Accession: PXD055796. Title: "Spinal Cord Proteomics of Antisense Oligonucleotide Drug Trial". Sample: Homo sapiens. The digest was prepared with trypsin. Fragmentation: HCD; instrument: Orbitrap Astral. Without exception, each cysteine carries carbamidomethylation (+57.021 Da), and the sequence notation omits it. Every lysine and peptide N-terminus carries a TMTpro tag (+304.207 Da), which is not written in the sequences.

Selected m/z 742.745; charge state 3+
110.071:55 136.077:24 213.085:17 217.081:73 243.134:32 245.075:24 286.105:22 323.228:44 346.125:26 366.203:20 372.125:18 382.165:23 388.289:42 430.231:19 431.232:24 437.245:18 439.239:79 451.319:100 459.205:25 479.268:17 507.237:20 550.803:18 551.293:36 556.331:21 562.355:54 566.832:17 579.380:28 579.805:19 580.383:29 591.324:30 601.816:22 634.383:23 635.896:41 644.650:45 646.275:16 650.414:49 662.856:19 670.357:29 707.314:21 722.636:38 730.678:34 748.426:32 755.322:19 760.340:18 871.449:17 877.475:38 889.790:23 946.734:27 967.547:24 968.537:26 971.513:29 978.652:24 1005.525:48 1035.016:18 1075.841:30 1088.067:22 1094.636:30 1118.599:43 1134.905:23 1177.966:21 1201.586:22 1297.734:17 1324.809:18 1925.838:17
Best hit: TR[Deamidated]ANEQLTDELAQK - 99%
Mods: citrullination on R2
Formula: C82[13C]14H162N22[15N]4O33
Bond coverage: 8 of 13
Protein match: Kinesin heavy chain isoform 5C (KIF5C, O60282)
Organism: Homo sapiens
Neutral mass: 2225.213 Da
Peak assignments: 451.319 -> y1, 439.239 -> b5++, 562.355 -> y2-NH3, 650.414 -> y3, 1005.525 -> b6, 1118.599 -> b7, 877.475 -> b5, 551.293 -> b7-NH3++, 748.426 -> b4, 579.380 -> y2, 346.125 -> TDE internal, 459.205 -> LTDE internal, 634.383 -> b3, 601.816 -> b8-NH3++, 366.203 -> b4-NH3++, 430.231 -> b5-H2O++, 550.803 -> b7-H2O++